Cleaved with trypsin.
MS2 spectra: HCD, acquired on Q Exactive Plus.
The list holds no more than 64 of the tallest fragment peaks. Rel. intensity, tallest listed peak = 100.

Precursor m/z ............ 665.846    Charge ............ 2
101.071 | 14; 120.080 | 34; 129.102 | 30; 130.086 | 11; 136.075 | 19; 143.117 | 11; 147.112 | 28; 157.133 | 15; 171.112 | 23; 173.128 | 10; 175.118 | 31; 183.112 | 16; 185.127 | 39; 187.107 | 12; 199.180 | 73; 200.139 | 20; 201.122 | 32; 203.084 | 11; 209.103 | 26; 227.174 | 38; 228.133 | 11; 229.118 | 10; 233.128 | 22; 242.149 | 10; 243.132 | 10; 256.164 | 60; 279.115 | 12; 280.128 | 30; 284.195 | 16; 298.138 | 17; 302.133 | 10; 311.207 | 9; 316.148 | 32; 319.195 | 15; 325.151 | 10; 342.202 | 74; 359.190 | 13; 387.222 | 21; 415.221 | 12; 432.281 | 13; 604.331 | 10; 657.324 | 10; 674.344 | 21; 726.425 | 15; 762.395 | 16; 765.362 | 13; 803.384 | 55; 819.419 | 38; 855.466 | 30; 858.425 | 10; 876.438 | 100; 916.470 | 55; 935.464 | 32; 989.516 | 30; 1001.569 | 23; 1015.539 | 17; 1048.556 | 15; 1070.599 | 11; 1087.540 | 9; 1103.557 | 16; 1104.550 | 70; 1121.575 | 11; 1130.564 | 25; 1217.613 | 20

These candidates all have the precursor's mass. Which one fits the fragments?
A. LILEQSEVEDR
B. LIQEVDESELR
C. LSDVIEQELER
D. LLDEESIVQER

Candidate C.

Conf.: 99%
Matched peaks: 101.07 (immonium Q), 173.13 (a2), 175.12 (y1), 183.11 (b2-18), 201.12 (b2), 298.14 (b3-18), 302.13 (internal-SDV), 316.15 (b3), 342.20 (internal-VIE), 387.22 (a4), 415.22 (b4), 657.32 (parent-17^2+), 674.34 (y5), 803.38 (y6), 916.47 (y7), 1015.54 (y8), 1130.56 (y9)